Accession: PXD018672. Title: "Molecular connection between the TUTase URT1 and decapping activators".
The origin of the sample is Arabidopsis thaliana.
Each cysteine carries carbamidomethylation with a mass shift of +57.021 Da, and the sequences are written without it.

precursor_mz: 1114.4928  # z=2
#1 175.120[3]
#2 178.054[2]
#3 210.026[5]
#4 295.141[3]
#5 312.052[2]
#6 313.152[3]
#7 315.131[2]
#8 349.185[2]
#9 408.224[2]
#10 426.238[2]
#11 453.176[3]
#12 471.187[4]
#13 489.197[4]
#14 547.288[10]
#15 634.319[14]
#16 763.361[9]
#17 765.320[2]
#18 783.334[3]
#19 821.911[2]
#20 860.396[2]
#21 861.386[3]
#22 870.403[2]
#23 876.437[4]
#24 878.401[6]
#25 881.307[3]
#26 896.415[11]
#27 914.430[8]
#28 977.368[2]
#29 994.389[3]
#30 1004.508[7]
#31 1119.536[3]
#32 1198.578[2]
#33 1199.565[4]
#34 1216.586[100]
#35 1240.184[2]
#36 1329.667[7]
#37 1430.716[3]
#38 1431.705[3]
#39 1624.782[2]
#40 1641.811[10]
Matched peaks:
* 175.120 = y1 +R
* 349.185 = y3 +SS
* 547.288 = y5 +PT
* 634.319 = y6 +S
* 763.361 = y7 +E
* 876.437 = y8 +I
* 1004.508 = y9 +Q
* 1119.536 = y10 +D
* 1216.586 = y11 +P
* 1329.667 = y12 +I
* 1430.716 = y13 +T
* 1641.811 = y15 +PN
* 1198.578 = y11-H2O
* 1199.565 = y11-NH3
* 1624.782 = y15-NH3
* 315.131 = b4-H2O
* 489.197 = b6-H3PO4
* 881.307 = b9-H2O
* 914.430 = b10-H3PO4
* 994.389 = b10-H2O
* 295.141 = int(PNT-H2O)
* 313.152 = int(PNT)
* 426.238 = int(PNTI)
* 1431.705 = y13 isotope
What it could be:
1. TSGSSS(ph)PNTIPDQIESPTSSR - 0.40
2. TSGS(ph)SSPNTIPDQIESPTSSR - 0.20
3. T(ph)SGSSSPNTIPDQIESPTSSR - 0.10
4. TS(ph)GSSSPNTIPDQIESPTSSR - 0.10
Same sequence; the site is what is uncertain.
Protein: BTB/POZ and MATH domain-containing protein 6 (BPM6, A1L4W5); Location: 8-28; Taxon: Arabidopsis thaliana; Neutral mass: 2226.971 Da